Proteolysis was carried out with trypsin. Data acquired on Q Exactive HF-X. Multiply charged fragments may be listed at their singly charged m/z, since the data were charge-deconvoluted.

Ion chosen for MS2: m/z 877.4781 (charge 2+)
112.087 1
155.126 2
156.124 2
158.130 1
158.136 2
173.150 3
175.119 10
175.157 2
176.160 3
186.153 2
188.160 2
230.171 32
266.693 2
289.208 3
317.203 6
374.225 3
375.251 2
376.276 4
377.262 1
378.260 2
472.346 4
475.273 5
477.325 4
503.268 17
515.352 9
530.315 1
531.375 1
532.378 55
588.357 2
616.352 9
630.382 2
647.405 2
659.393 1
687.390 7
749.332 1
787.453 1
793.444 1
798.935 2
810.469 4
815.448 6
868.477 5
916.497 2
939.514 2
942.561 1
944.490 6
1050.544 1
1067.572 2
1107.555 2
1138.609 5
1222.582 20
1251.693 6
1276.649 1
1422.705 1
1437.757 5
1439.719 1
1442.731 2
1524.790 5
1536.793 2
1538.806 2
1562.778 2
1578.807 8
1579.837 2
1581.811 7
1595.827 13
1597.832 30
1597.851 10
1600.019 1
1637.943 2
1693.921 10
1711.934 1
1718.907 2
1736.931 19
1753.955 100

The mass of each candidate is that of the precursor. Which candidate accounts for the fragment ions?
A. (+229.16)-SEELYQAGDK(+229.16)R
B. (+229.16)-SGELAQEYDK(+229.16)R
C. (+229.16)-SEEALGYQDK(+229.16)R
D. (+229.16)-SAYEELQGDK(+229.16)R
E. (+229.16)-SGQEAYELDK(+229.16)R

It is B, (+229.16)-SGELAQEYDK(+229.16)R.

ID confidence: 0.99
Ions assigned: Imm-R-NH3 = 112.09, y1 = 175.12, cleaved tag = 230.17, a1 = 289.21, b1 = 317.20, b2 = 374.23, a3 = 475.27, b3 = 503.27, y2-NH3 = 515.35, y2 = 532.38, a4 = 588.36, b4 = 616.35, y3-NH3 = 630.38, y3 = 647.41, a5 = 659.39, b5 = 687.39, a6 = 787.45, y4-NH3 = 793.44, y4 = 810.47, b6 = 815.45, precursor-H2O²⁺ = 868.48, a7 = 916.50, y5 = 939.51, b7 = 944.49, y6-NH3 = 1050.54, y6 = 1067.57, b8 = 1107.56, y7 = 1138.61, b9 = 1222.58, y8 = 1251.69, y10 = 1437.76, b10 = 1579.84, precursor = 1753.96